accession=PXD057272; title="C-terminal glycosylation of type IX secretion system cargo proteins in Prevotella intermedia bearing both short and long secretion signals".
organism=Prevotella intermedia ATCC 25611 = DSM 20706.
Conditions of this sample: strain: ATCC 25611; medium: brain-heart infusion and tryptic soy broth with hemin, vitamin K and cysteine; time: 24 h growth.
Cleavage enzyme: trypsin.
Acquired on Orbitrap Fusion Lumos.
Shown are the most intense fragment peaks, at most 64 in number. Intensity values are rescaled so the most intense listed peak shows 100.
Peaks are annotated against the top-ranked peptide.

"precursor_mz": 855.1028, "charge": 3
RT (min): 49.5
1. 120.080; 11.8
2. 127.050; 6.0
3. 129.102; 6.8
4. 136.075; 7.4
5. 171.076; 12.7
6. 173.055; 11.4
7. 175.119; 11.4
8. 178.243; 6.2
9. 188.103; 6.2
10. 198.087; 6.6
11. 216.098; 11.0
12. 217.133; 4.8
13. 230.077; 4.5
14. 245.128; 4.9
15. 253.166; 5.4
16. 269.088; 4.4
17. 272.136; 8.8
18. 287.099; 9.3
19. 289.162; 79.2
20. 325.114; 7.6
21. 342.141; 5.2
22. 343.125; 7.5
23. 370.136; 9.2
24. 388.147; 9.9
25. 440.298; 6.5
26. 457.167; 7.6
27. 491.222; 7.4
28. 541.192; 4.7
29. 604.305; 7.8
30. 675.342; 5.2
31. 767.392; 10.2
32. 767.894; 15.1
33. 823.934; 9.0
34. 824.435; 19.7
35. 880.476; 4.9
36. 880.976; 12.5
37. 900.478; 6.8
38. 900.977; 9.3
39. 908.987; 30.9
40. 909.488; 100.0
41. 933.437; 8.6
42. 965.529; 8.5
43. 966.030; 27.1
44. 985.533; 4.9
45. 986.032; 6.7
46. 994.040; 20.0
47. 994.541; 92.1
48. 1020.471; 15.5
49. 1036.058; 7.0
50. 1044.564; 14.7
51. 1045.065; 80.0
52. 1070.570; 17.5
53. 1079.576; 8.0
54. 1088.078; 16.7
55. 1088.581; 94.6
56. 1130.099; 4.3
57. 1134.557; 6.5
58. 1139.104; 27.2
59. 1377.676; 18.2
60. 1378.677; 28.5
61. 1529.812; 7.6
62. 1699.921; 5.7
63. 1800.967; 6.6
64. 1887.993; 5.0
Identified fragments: 289.162 [y2]; 908.987 [y17^2+]; 1378.677 [y13 13C]; 994.040 [y19^2+]; 1377.676 [y13]; 1088.078 [y21^2+]; 1020.471 [y10]; 767.894 [y14^2+ 13C]; 1044.564 [y20^2+]; 120.080 [Imm-F]; 175.119 [y1]; 173.055 [b2]; 767.392 [y14^2+]; 900.977 [y17-NH3^2+ 13C]; 823.934 [y15^2+]; 272.136 [y2-NH3]; 933.437 [y9]; 965.529 [y18^2+]; 1079.576 [y21-NH3^2+]; 604.305 [y5]; 491.222 [y4]; 1036.058 [y20-NH3^2+]; 900.478 [y17-NH3^2+]; 986.032 [y19-NH3^2+ 13C]; 440.298 [int(GLLR)]; 675.342 [y6]; 880.476 [y16^2+]; 985.533 [y19-NH3^2+]; 1130.099 [y22-NH3^2+]
Call: GDDTSTGLGLLRPFLSGSNALSDNR
Est. probability: 0.90
Other contenders: none close
Mods: none; Chemical formula: C107H175N33O40; Calculated monoisotopic mass: 2562.2674 Da; Precursor mass error: +7.5 ppm; Explained intensity: 38%; Backbone bonds with an ion: 17 of 24